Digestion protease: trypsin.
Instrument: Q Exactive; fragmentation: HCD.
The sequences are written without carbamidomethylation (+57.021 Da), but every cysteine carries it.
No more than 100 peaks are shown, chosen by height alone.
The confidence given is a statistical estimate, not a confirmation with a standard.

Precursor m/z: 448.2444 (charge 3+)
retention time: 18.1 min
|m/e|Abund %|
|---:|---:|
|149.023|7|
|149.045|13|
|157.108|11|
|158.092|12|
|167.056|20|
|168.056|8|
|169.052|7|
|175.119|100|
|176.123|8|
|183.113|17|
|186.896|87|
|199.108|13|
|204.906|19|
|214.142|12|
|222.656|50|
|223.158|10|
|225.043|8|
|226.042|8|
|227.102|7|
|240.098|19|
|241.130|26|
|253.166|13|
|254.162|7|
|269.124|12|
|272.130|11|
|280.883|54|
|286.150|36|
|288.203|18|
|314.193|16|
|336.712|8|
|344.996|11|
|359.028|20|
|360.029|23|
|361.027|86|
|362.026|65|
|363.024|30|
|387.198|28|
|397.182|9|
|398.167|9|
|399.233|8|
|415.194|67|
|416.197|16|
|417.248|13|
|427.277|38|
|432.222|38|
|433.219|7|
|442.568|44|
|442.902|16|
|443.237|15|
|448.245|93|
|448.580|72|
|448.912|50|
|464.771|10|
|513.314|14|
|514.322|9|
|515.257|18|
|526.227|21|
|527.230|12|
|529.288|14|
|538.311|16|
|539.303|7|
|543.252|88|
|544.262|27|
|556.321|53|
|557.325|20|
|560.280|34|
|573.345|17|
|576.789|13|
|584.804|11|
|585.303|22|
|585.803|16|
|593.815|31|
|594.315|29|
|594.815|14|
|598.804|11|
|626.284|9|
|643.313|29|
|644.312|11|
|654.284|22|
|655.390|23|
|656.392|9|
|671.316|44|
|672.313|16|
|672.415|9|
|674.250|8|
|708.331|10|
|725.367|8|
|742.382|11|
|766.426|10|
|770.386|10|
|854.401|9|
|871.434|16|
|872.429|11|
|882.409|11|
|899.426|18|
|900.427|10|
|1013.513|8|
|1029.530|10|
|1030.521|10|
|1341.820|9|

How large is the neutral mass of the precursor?
The expression (m/z − 1.00728) × 3 evaluates to 1341.711 Da.

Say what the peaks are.
y1	175.119
y3^2	222.656
y4	573.345
y5	672.415
y5^2	336.712
y7^2	464.771
y8^2	529.288
y9^2	593.815
b2	286.150
b3	415.194
b4	543.252
b4^2	272.130
b5	671.316
b6	770.386
b7	899.426
b9^2	584.804
y1-18	157.108
y1-17	158.092
y2-17	314.193
y3-17	427.277
y3-17^2	214.142
y4-17	556.321
y5-17	655.390
y9-17^2	585.303
b2-17	269.124
b3-18	397.182
b3-17	398.167
b4-17	526.227
b5-17	654.284
b7-17	882.409
a3	387.198
a4	515.257
a5	643.313
a6	742.382
a7	871.434
parent-17^3	442.568
parent^3	448.245
internal EIR	399.233
y1+i	176.123
y3^2+i	223.158
b3+i	416.197
parent-17^3+i	442.902
parent-17^3+2i	443.237
parent^3+i	448.580
parent^3+2i	448.912
b4-17+i	527.230
y4-17+i	557.325
y9-17^2+i	585.803
y9^2+i	594.315
y9^2+2i	594.815
a5+i	644.312
y5-17+i	656.392
b5+i	672.313
a7+i	872.429
b7+i	900.427

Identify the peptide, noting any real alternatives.
- REEQQVEIRR (prob. 99%)

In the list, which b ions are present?
b2, b3, b4, b5, b6, b7 and b9.

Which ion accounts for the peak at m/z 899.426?
m/z 899.426 is b7: the first 7 residues (REEQQVE), charge 1+.

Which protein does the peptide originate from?
Importin subunit alpha (MMYC01_206886, A0A175VZ77), residues 29 to 38.

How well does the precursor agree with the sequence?
The calculated m/z comes out at 448.2444, for an error of 0.0 ppm.